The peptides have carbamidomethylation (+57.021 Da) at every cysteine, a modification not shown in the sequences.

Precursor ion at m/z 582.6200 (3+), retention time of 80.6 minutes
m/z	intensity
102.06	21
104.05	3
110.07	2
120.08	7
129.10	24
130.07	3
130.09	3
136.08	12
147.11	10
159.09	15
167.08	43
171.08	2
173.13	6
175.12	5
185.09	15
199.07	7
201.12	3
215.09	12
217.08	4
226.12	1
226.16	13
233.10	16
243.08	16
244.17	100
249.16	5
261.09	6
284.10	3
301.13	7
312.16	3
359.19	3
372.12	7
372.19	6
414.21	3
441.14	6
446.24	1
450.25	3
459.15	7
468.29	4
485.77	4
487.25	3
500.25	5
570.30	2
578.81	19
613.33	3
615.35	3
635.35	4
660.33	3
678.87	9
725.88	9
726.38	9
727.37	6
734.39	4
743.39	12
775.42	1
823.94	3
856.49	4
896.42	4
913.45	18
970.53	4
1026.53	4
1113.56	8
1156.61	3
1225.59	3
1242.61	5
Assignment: EMESIWNLQKQDPK - good
Formula: C76H120N20O25S
Theoretical neutral mass: 1744.8454 Da
Error: -4.1 ppm
Share of listed intensity explained: 63%
Protein match: FMR1-interacting protein NUFIP2 (NUFIP2, Q7Z417)
Protein positions: 668-681
Organism: Homo sapiens
Neutral mass: 1744.838 Da
Order taken from the database: E1-M2, L8-Q9
Marked peaks: 102.06 a1 | 104.05 imm. M | 129.10 y1-H2O | 130.09 y1-NH3 | 147.11 y1 | 159.09 imm. W | 173.13 internal SI-CO | 199.07 internal ES-H2O | 201.12 internal SI | 217.08 internal ES | 226.16 y2-H2O | 233.10 a2 | 243.08 b2-H2O | 244.17 y2 | 261.09 b2 | 301.13 internal WN | 359.19 y3 | 372.12 b3-H2O | 372.19 internal KQD | 414.21 internal IWN | 459.15 b4-H2O | 485.77 y8^2 | 487.25 y4 | 500.25 internal QKQD | 570.30 y9-NH3^2 | 578.81 y9^2 | 615.35 y5 | 635.35 y10^2 | 678.87 y11^2 | 726.38 y6-NH3 | 734.39 y12-H2O^2 | 856.49 y7 | 970.53 y8 | 1156.61 y9

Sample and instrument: The sample was sourced from Homo sapiens. Sample details: strain: K562; material: cytoplasmic fraction; extract: total protein; method: nanoLC-MS/MS Q Exactive Plus, data-dependent. The digestion used trypsin. Fragmentation technique: HCD.